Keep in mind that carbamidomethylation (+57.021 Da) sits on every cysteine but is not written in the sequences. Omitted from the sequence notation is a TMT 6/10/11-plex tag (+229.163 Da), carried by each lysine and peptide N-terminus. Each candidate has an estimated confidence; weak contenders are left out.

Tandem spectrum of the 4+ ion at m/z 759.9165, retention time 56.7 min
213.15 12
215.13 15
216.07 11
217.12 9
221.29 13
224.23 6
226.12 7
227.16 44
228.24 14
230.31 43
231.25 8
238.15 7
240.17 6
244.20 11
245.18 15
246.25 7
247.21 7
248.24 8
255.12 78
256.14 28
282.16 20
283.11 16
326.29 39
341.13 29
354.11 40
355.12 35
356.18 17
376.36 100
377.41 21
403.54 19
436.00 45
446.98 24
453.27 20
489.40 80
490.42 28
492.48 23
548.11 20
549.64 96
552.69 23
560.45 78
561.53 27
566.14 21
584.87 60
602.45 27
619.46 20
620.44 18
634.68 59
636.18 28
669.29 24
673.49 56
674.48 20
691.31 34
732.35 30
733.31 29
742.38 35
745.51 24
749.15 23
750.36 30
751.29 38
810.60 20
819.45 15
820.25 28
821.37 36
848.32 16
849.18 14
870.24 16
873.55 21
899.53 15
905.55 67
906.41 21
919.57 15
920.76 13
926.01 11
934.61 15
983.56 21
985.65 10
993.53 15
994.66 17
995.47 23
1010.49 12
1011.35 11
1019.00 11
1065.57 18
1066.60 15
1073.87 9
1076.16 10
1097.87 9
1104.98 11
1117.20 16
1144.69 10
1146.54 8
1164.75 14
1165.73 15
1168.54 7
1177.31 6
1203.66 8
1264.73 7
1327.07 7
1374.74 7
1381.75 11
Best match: M[Oxidation]AAVDHINAVLQEGDPENTLLALK
Probability: 0.99
Other contenders: none in contention
Modifications: oxidation on M1 | Formula: C127[13C]8H224N32[15N]2O42S | Precursor error: +0.1 ppm | Share of listed intensity explained: 37% | Bonds covered: 12 of 23 | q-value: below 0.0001 | From protein: Ras GTPase-activating-like protein IQGAP2 (Iqgap2, Q3UQ44) | Residues: 304-327 | Protein's organism: Mus musculus | Observed mass: 3035.637 Da
Peak identities:
245.18 → y2++
376.36 → y1
377.41 → y1 isotope
436.00 → b6++
489.40 → y2
490.42 → y2 isotope
492.48 → b7++
549.64 → b8++
560.45 → y3
561.53 → y3 isotope
584.87 → b9++
634.68 → b10++
673.49 → y4
674.48 → y4 isotope
810.60 → b13-H2O++
819.45 → b13++
848.32 → b14++
905.55 → b15++
983.56 → b7
1117.20 → b19-H2O++
1168.54 → b9

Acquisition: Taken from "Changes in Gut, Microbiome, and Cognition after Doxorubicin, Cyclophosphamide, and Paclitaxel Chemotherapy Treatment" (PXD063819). Taxon: Mus musculus. Mice were treated with chemotherapy (doxorubicin, cyclophosphamide and paclitaxel) to relate intestinal inflammation, gut microbiome changes and cognitive changes. Proteins were quantified in one TMT multiplex combining treated and control samples, split into basic-pH super-fractions. Proteins were cut into peptides with trypsin. Instrument used: Orbitrap Eclipse. Fragment tolerance: 0.5 m/z.